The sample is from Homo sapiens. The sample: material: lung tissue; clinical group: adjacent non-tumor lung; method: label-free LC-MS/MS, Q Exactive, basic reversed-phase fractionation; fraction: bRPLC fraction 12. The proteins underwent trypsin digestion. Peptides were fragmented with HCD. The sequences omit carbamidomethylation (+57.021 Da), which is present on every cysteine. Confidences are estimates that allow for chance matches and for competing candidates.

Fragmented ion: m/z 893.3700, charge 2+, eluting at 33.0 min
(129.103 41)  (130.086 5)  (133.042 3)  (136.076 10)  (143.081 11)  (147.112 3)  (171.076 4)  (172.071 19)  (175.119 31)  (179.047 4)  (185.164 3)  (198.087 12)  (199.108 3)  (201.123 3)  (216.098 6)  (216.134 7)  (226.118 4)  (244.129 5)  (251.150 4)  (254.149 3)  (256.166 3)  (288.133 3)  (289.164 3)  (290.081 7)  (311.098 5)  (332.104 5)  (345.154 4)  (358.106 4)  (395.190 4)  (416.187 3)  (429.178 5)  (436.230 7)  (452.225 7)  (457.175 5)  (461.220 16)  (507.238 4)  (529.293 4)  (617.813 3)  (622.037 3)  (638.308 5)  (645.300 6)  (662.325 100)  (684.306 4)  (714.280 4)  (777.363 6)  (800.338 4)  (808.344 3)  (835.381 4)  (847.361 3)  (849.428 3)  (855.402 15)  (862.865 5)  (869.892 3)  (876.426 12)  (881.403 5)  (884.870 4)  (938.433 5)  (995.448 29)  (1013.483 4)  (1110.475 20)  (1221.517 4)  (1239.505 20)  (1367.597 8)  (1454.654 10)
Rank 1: (+43.01)-QCSKEDGGGWWYNR
ID confidence: 99%
Modifications: carbamylation on the N-terminus; Chemical formula: C76H104N24O25S; Monoisotopic mass: 1784.7325 Da; Error: -4.0 ppm; Intensity explained: 34%; Bonds covered: 12 of 13; Protein match: Fibrinogen beta chain (FGB, P02675); Protein positions: 423-436
Peaks accounted for:
175.119  y(1)+
289.164  y(2)+
452.225  y(3)+
638.308  y(4)+
881.403  y(6)+
938.433  y(7)+
995.448  y(8)+
1110.475  y(9)+
1239.505  y(10)+
1367.597  y(11)+
684.306  y(11)++
1454.654  y(12)+
172.071  b(1)+
332.104  b(2)+
1221.517  y(10)-H2O+
884.870  precursor-NH3++
133.042  C(cam) immonium
136.076  Y immonium